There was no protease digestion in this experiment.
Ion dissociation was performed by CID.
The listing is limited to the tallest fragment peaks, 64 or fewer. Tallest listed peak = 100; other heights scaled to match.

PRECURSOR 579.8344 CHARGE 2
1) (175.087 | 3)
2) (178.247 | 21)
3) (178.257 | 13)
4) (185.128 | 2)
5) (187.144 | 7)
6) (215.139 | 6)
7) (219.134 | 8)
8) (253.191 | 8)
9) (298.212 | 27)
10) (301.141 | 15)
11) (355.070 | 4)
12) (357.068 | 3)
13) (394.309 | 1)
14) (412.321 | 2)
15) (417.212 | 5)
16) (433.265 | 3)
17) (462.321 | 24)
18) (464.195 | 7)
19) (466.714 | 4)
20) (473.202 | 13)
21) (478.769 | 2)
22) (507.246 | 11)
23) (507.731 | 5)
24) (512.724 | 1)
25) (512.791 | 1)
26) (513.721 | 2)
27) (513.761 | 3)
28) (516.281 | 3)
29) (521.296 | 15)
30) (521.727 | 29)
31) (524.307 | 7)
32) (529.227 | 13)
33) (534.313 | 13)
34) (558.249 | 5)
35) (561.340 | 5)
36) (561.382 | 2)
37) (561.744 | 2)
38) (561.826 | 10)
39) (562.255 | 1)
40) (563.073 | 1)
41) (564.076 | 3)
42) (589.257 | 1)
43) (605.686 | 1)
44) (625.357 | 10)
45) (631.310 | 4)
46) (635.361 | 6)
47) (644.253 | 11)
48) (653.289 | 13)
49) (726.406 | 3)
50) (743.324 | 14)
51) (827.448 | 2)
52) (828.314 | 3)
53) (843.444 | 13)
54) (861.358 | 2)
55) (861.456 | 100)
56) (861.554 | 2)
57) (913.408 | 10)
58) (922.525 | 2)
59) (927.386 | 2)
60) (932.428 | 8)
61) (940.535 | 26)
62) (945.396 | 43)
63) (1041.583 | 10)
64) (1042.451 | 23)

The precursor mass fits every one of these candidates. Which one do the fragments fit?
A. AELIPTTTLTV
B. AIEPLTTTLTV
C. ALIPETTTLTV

C fits best. The counts of b and y ions that match are 10 for A, 11 for B and 13 for C.

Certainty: firm, 99%
Annotation: 185.128: b2, 219.134: y2, 298.212: b3, 433.265: y4, 524.307: b5, 534.313: y5, 625.357: b6, 635.361: y6, 726.406: b7, 827.448: b8, 843.444: y8-H2O, 861.456: y8, 922.525: b9-H2O, 940.535: b9, 1041.583: b10